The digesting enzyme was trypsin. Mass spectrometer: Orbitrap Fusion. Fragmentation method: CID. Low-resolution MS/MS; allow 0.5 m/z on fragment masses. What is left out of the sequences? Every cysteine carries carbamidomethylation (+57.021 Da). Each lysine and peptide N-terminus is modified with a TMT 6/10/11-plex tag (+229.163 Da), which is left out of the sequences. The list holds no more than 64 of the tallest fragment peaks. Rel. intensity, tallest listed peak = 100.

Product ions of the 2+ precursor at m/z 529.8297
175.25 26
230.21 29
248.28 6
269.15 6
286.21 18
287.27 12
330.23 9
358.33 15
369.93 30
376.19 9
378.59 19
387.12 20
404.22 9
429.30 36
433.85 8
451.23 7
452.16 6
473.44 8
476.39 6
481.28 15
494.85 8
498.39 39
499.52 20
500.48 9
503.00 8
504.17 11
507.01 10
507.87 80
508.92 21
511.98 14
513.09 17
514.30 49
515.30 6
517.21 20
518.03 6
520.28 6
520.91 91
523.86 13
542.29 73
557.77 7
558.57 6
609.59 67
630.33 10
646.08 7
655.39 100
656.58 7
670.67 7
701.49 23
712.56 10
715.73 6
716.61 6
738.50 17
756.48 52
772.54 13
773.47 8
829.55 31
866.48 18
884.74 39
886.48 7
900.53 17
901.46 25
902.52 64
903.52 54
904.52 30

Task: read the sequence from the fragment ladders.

In neutral form, the 2+ precursor at m/z 529.8297 has a mass of 1057.645 Da.

y series read C-terminus first; origin at water plus a proton (19.018):
y1 175.25: +156.23 = R
y3 404.22: +228.97 = a gap (could be D + N, or Q + T, in either order)
y4 517.21: +112.99 = L/I
y5 630.33: +113.12 = L/I
y6 701.49: +71.16 = A
y7 772.54: +71.05 = A
From: last y ion; to: whole peptide (MH+); difference: 286.11 = G with the terminal +229.16

The b series is read from the N-terminus and starts from a proton (1.007):
b ion 358.33: +357.32 = a gap (could be Q, or A + G, after taking off the terminal +229.16, in either order)
b ion 429.30: +70.97 = A
b ion 542.29: +112.99 = L/I
b ion 655.39: +113.10 = L/I
b ion 756.48: +101.09 = T
b ion 884.74: +128.26 = Q
(MH+ - H2O) less the final b ion: 155.90 = R

The peptide matched here is GAALLTQR; its mass is calculated as 1057.645 Da. Note that the steps do not separate L from I.

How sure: very strong
Fragment annotation:
175.25: y1
286.21: y2-NH3
330.23: a2
358.33: b2
387.12: y3-NH3 or y7++
404.22: y3
429.30: b3
517.21: y4
518.03: y4 isotope
520.91: precursor-H2O++
542.29: b4
630.33: y5
655.39: b5
656.58: b5 isotope
701.49: y6
738.50: b6-H2O
756.48: b6
772.54: y7
773.47: y7 isotope
866.48: b7-H2O
884.74: b7